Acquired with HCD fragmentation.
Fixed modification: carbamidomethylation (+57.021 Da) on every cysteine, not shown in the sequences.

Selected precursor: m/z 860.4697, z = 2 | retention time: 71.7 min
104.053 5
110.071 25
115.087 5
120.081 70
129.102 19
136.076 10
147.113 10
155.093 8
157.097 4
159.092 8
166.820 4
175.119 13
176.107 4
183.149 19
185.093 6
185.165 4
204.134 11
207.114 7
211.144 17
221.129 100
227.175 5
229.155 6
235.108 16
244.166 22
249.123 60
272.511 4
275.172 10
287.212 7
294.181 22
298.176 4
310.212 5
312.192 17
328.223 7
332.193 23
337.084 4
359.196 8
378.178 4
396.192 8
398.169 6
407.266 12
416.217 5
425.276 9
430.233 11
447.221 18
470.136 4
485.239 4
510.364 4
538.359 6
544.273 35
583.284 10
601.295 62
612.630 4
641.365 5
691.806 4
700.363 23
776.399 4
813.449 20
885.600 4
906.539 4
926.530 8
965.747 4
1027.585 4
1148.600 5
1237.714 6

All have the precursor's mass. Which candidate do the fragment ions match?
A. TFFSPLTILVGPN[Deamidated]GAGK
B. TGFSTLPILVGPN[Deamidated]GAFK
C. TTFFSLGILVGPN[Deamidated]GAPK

A.

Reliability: confident
Interpreted peaks: 120.081 is imm. F; 129.102 is y1-H2O; 147.113 is y1; 157.097 is internal VG; 183.149 is internal PL-CO; 185.093 is internal SP; 204.134 is y2; 207.114 is internal FS-CO; 211.144 is internal PL; 221.129 is a2; 227.175 is internal IL; 235.108 is internal FS; 249.123 is b2; 275.172 is y3; 294.181 is internal PLT-H2O; 298.176 is internal SPL; 310.212 is internal LTI-H2O; 312.192 is internal PLT; 328.223 is internal LTI; 332.193 is y4; 378.178 is b3-H2O; 396.192 is b3; 398.169 is internal PN[Deamidated]GAG; 425.276 is internal PLTI; 447.221 is y5; 538.359 is internal PLTIL; 544.273 is y6; 601.295 is y7; 700.363 is y8; 776.399 is b7-H2O; 813.449 is y9; 926.530 is y10; 1027.585 is y11; 1237.714 is y13